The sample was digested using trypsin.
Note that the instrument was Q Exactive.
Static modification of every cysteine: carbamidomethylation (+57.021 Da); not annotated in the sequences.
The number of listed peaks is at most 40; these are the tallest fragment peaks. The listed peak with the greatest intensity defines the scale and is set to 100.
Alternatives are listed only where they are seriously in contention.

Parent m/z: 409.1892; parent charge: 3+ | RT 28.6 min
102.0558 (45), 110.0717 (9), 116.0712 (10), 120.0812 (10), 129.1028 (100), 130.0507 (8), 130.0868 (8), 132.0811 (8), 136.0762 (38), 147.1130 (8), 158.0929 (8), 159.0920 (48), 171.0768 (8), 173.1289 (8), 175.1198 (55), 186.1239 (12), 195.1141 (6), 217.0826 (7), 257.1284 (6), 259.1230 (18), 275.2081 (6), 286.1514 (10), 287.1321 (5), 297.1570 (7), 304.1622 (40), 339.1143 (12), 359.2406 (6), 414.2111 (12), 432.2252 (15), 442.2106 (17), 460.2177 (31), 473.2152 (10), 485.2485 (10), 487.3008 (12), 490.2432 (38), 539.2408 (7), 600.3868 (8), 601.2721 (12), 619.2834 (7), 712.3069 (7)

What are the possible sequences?
1. EGKYEEWER - near certain

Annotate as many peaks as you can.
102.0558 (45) [a1], 110.0717 (9) [none], 116.0712 (10) [none], 120.0812 (10) [none], 129.1028 (100) [none], 130.0507 (8) [none], 130.0868 (8) [none], 132.0811 (8) [none], 136.0762 (38) [Y immonium], 147.1130 (8) [none], 158.0929 (8) [y1-NH3], 159.0920 (48) [W immonium], 171.0768 (8) [none], 173.1289 (8) [none], 175.1198 (55) [y1], 186.1239 (12) [internal GK], 195.1141 (6) [none], 217.0826 (7) [none], 257.1284 (6) [none], 259.1230 (18) [none], 275.2081 (6) [none], 286.1514 (10) [y2-H2O], 287.1321 (5) [y2-NH3], 297.1570 (7) [b3-H2O], 304.1622 (40) [y2], 339.1143 (12) [none], 359.2406 (6) [none], 414.2111 (12) [none], 432.2252 (15) [none], 442.2106 (17) [none], 460.2177 (31) [b4-H2O], 473.2152 (10) [y3-NH3], 485.2485 (10) [none], 487.3008 (12) [none], 490.2432 (38) [y3], 539.2408 (7) [none], 600.3868 (8) [none], 601.2721 (12) [y4-H2O], 619.2834 (7) [y4], 712.3069 (7) [none]

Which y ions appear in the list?
y1, y2, y3 and y4.

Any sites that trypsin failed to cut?
1 (after K3).